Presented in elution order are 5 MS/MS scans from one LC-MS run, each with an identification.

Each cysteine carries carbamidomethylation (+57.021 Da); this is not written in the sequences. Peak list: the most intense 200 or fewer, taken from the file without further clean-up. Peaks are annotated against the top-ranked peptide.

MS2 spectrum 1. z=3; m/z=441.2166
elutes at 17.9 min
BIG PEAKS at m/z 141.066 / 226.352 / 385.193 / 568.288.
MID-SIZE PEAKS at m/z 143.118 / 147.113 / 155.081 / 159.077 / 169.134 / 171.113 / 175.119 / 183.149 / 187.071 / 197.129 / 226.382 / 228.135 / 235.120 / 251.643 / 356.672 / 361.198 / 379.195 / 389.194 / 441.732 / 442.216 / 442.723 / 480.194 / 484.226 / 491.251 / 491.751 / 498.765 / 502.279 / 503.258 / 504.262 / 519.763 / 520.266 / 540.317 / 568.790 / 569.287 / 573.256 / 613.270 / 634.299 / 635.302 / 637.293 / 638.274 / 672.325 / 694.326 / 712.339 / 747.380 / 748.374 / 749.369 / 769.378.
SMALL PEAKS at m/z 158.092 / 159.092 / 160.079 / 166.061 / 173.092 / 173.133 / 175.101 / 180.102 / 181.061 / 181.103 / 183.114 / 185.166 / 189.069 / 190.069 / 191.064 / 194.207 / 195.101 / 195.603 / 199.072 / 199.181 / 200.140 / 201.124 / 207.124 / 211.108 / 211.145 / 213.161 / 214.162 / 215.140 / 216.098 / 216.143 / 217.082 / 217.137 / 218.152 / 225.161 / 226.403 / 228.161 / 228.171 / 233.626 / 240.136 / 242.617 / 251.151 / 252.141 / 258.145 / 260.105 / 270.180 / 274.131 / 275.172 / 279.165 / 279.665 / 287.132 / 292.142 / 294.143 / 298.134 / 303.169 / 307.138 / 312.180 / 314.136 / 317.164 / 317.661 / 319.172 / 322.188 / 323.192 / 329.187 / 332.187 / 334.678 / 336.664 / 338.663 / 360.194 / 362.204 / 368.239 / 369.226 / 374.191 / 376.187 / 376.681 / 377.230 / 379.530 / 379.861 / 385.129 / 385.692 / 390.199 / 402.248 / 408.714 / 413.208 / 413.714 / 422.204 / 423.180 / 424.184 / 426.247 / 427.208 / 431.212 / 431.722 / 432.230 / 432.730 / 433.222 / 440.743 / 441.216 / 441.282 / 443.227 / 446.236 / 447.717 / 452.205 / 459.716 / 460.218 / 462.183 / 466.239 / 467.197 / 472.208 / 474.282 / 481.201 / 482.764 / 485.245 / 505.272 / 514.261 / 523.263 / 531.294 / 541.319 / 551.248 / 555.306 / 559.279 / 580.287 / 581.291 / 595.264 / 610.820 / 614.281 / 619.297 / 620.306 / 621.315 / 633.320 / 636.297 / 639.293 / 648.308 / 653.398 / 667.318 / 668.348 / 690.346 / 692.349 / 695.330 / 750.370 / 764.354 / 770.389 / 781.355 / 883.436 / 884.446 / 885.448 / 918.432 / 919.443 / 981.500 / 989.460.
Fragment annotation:
147.113,y1
159.077,a2
160.079,a2 13C
187.071,b2
200.140,y2-H2O
201.124,y2-NH3
218.152,y2
258.145,y3-NH3
275.172,y3
292.142,int(GPH)
374.191,y9(2+)
379.195,y13(3+)
379.530,y13(3+) 13C
379.861,y13(3+) 13C2
389.194,int(PGPH)
390.199,int(PGPH) 13C
441.216,precursor(3+)
446.236,y6
491.251,y11(2+)
491.751,y11(2+) 13C
502.279,int(PGPHL)
503.258,y7
504.262,y7 13C
519.763,y12(2+)
520.266,y12(2+) 13C
568.288,y13(2+)
568.790,y13(2+) 13C
569.287,y13(2+) 13C2
633.320,int(PGPHLM)
634.299,y8
635.302,y8 13C
747.380,y9
981.500,y11
Best hit: ADPGPHLMGGGGGAK
Posterior probability: 0.99
Next best: none close
Species: Homo sapiens

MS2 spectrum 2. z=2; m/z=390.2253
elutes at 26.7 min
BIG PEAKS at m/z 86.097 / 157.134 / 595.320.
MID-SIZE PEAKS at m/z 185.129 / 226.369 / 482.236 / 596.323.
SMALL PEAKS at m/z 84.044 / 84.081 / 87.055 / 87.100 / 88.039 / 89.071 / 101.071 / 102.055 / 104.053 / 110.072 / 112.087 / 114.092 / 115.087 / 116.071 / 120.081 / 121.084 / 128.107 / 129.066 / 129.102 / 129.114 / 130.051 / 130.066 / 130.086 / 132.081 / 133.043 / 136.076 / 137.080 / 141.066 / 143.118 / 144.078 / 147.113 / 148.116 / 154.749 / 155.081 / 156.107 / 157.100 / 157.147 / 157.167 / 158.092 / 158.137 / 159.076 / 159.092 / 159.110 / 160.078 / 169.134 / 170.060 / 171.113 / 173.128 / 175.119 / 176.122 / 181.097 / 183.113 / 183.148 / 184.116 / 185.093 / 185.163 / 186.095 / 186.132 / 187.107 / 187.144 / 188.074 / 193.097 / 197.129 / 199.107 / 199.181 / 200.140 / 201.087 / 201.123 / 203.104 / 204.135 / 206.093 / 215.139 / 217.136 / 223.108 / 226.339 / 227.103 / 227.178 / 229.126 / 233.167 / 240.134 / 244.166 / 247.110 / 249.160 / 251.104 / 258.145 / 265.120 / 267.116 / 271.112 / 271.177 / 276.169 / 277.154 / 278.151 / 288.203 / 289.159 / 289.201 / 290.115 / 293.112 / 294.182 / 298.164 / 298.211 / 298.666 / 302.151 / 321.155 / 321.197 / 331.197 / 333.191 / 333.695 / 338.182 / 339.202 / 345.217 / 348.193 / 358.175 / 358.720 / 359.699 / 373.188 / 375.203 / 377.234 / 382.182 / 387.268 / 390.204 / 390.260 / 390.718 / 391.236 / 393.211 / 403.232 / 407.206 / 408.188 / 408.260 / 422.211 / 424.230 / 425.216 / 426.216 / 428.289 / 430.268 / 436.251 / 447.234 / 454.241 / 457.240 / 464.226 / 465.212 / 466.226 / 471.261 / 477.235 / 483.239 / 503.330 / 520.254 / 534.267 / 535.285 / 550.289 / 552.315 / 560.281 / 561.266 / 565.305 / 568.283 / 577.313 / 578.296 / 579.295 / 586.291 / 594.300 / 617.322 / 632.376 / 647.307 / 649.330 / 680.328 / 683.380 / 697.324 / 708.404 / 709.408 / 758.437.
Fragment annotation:
86.097,Imm-L/I
87.100,Imm-L/I 13C
112.087,Imm-R-NH3
129.114,Imm-R
136.076,Imm-Y
137.080,Imm-Y 13C
143.118,int(LG-CO)
157.134,a2
158.092,y1-NH3
171.113,int(LG)
175.119,y1
176.122,y1 13C
185.129,b2
186.132,b2 13C
199.181,int(IL-CO)
223.108,int(SY-CO)
227.178,int(IL)
240.134,int(LGS-H2O)
251.104,int(SY)
258.145,int(LGS)
289.159,y5-H2O(2+)
298.164,y5(2+)
298.211,b3
298.666,y5(2+) 13C
321.155,y2-NH3
338.182,y2
407.206,y3-H2O
408.188,y3-NH3
425.216,y3
426.216,y3 13C
464.226,y4-H2O
465.212,y4-NH3
482.236,y4
483.239,y4 13C
577.313,y5-H2O
578.296,y5-NH3
579.295,y5-NH3 13C
595.320,y5
596.323,y5 13C
708.404,y6
709.408,y6 13C
Best hit: AILGSYR
Posterior probability: 0.99
Next best: none close
Species: Homo sapiens

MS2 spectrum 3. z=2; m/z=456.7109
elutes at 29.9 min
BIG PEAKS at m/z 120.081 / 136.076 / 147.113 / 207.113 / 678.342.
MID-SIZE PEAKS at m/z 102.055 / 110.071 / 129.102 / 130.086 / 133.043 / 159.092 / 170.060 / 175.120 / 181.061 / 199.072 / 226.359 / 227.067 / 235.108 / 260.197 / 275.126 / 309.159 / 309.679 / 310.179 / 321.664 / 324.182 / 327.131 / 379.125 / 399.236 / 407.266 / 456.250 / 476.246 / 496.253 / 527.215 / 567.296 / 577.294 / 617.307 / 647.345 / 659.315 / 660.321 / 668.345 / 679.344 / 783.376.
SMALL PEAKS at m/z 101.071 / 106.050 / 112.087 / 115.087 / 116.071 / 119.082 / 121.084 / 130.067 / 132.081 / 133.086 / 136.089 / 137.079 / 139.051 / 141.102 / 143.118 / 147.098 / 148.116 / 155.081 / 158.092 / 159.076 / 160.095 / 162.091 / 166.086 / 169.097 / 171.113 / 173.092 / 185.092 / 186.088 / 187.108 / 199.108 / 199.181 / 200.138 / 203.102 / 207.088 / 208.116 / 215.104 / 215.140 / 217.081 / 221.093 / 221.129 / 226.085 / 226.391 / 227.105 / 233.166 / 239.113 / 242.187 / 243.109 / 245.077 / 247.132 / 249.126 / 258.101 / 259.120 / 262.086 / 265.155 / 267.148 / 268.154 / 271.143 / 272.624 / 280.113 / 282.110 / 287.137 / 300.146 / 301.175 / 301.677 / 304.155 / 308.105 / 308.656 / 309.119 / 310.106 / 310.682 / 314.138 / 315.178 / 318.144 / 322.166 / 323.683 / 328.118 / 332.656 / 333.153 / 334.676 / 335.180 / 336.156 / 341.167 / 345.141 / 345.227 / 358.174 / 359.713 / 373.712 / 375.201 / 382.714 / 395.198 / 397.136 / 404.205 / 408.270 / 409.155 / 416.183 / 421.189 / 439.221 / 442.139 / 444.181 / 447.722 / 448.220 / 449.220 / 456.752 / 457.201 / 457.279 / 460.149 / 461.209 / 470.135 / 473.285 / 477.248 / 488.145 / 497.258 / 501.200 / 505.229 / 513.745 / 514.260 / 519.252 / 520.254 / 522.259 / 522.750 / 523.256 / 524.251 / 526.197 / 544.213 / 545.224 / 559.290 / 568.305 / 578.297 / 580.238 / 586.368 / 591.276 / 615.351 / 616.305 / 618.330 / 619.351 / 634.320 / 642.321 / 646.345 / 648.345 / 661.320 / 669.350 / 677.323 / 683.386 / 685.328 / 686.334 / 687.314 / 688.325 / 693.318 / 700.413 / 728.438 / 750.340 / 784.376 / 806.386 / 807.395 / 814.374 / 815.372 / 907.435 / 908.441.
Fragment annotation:
102.055,a1
120.081,Imm-F
121.084,Imm-F 13C
129.102,y1-H2O
130.086,y1-NH3
133.043,Imm-C(cam)
147.113,y1
148.116,y1 13C
217.081,a2
227.067,b2-H2O
242.187,y2-H2O
245.077,b2
260.197,y2
328.118,b3-H2O
334.676,y5(2+)
335.180,y5(2+) 13C
407.266,y3
408.270,y3 13C
409.155,int(TCF)
421.189,int(CFL)
488.145,b4-H2O
567.296,y4
668.345,y5
669.350,y5 13C
783.376,y6
784.376,y6 13C
Best hit: EDTCFLK
Posterior probability: 0.99
Next best: none close
Species: Homo sapiens

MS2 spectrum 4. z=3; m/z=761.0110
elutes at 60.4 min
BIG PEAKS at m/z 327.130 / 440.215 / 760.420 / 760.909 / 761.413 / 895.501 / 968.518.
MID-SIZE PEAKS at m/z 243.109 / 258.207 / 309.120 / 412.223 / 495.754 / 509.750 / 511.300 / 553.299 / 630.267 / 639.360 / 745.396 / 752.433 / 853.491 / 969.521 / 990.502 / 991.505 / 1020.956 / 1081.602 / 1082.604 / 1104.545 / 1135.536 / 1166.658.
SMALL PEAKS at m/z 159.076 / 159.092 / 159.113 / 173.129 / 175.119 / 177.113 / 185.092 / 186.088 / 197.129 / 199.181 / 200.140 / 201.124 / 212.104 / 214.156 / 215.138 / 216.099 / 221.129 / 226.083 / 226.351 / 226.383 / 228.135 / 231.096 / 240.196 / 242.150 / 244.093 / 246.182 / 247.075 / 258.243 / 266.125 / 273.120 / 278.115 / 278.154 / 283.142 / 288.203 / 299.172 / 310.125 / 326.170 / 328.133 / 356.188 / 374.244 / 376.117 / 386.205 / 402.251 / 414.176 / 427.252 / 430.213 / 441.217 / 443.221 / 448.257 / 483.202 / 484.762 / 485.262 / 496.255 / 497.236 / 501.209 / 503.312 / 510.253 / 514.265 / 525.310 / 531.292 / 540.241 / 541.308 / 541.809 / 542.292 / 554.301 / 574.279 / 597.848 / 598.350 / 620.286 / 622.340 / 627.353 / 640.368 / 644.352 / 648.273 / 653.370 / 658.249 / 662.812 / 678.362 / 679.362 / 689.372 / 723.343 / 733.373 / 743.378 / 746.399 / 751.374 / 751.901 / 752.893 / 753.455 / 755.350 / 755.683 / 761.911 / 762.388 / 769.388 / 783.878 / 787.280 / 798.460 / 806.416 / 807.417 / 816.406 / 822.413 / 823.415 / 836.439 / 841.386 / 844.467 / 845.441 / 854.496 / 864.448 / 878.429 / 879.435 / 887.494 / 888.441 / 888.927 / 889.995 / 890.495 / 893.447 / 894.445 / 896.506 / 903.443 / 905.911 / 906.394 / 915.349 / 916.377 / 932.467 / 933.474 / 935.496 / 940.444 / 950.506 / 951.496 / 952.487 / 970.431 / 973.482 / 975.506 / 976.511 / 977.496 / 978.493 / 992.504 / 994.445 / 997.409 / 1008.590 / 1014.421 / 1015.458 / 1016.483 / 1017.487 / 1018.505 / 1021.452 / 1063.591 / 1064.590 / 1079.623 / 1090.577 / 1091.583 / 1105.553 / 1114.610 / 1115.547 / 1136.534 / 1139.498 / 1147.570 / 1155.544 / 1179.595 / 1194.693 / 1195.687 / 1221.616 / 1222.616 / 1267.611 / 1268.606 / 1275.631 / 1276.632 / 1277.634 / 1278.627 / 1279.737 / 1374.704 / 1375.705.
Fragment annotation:
175.119,y1
247.075,b2
288.203,y2
376.117,b3
402.251,y3
495.754,y8(2+)
496.255,y8(2+) 13C
514.265,y4-NH3
531.292,y4
658.249,b6
678.362,y5
679.362,y5 13C
806.416,y6
807.417,y6 13C
893.447,y7
894.445,y7 13C
915.349,b8
973.482,y8-NH3
990.502,y8
991.505,y8 13C
992.504,y8 13C2
1014.421,b9
1104.545,y9
1105.553,y9 13C
1267.611,y10
1268.606,y10 13C
Best hit: MDEPNAEQVYNPSQFENLR
Posterior probability: 0.90
Next best: none close
Species: Homo sapiens

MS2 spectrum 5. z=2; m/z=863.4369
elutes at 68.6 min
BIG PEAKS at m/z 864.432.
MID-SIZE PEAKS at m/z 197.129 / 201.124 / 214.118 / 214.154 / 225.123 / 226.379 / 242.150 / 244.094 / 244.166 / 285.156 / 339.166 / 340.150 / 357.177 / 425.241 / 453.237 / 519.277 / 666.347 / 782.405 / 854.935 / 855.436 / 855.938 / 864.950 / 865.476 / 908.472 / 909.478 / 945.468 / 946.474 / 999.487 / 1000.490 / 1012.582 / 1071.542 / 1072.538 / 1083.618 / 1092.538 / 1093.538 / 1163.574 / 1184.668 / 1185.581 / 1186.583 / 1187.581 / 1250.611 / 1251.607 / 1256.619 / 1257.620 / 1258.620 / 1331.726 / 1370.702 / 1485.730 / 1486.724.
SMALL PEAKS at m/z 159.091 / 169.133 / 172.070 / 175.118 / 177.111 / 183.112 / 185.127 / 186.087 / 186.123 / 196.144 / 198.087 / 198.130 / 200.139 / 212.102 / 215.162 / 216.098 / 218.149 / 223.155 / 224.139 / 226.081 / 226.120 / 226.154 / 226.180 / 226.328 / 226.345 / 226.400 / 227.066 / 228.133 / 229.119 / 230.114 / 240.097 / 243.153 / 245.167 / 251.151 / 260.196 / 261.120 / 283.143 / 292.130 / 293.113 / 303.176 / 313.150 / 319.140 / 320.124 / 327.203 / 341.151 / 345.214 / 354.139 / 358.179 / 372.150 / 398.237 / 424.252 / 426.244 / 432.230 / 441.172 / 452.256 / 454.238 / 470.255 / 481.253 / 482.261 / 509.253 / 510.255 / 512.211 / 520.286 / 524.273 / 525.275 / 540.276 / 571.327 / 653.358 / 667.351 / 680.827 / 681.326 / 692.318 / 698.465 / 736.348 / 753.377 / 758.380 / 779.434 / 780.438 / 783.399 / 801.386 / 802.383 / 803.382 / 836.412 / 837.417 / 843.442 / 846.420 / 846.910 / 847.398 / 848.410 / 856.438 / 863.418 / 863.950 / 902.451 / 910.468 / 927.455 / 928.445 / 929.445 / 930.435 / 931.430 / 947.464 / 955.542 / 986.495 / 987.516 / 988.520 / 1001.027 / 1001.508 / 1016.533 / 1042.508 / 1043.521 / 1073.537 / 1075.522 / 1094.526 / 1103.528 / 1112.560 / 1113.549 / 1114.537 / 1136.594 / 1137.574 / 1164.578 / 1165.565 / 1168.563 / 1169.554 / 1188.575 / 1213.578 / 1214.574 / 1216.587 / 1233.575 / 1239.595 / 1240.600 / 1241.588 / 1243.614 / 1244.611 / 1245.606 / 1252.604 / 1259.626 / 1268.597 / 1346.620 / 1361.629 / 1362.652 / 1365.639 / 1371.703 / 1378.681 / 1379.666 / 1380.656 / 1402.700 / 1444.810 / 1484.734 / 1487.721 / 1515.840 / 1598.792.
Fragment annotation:
214.154,a2
224.139,b2-H2O
225.123,b2-NH3
226.154,y2-H2O
242.150,b2
243.153,b2 13C
244.166,y2
245.167,y2 13C
327.203,y3-H2O
339.166,b3-H2O
340.150,b3-NH3
341.151,b3-NH3 13C
345.214,y3
357.177,b3
358.179,b3 13C
452.256,b4-H2O
453.237,b4-NH3
454.238,b4-NH3 13C
519.277,y5
520.286,y5 13C
524.273,b5-NH3
525.275,b5-NH3 13C
666.347,y6
667.351,y6 13C
779.434,y7
780.438,y7 13C
801.386,b7-NH3
854.935,precursor-NH3(2+)
855.436,precursor-NH3(2+) 13C
855.938,precursor-NH3(2+) 13C2
856.438,precursor-NH3(2+) 13C3
908.472,y8
909.478,y8 13C
929.445,b8-H2O
1071.542,y9
1168.563,y10-NH3
1185.581,y10
1239.595,y11-NH3
1256.619,y11
1484.734,y13
Best hit: QLDIANYELFSSTPK
Posterior probability: 0.99
Next best: none close
Species: Homo sapiens

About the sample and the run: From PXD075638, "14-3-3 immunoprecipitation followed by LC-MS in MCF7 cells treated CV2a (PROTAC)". The analysed material came from Homo sapiens. Peptides were generated by digestion with trypsin. Run on Orbitrap Exploris 480, fragmented with HCD.